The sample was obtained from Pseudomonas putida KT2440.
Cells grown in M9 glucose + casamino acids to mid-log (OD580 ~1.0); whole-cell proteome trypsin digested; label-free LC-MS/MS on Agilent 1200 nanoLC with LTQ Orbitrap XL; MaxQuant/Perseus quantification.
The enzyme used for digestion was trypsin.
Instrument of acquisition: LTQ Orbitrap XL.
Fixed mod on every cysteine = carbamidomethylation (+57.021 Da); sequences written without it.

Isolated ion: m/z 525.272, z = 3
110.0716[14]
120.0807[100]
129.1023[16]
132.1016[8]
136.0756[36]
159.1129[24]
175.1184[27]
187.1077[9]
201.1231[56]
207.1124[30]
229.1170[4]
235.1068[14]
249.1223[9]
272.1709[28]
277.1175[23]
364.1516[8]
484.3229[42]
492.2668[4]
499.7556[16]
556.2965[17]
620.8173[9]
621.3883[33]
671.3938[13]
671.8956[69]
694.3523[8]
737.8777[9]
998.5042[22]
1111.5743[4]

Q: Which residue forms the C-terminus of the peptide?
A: Arginine, symbol R.

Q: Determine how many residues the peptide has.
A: The peptide is 13 residues long.

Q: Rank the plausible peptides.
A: VSFEIDFDHPVLR - very strong

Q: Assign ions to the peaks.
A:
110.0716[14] [immonium H]
120.0807[100] [immonium F]
129.1023[16] [?]
132.1016[8] [?]
136.0756[36] [?]
159.1129[24] [a(2)]
175.1184[27] [y(1)]
187.1077[9] [b(2)]
201.1231[56] [ID-CO internal]
207.1124[30] [SF-CO internal]
229.1170[4] [ID internal]
235.1068[14] [SF internal]
249.1223[9] [FE-CO internal]
272.1709[28] [?]
277.1175[23] [FE internal]
364.1516[8] [SFE internal]
484.3229[42] [y(4)]
492.2668[4] [?]
499.7556[16] [y(8)++]
556.2965[17] [y(9)++]
620.8173[9] [y(10)++]
621.3883[33] [?]
671.3938[13] [?]
671.8956[69] [?]
694.3523[8] [y(11)++]
737.8777[9] [?]
998.5042[22] [y(8)]
1111.5743[4] [?]

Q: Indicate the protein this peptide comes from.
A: UDP-3-O-acyl-N-acetylglucosamine deacetylase (lpxC, Q88N71), residues 154 to 166.

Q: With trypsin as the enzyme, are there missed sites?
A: It has none.

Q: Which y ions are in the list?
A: y1, y4, y8, y9, y10 and y11.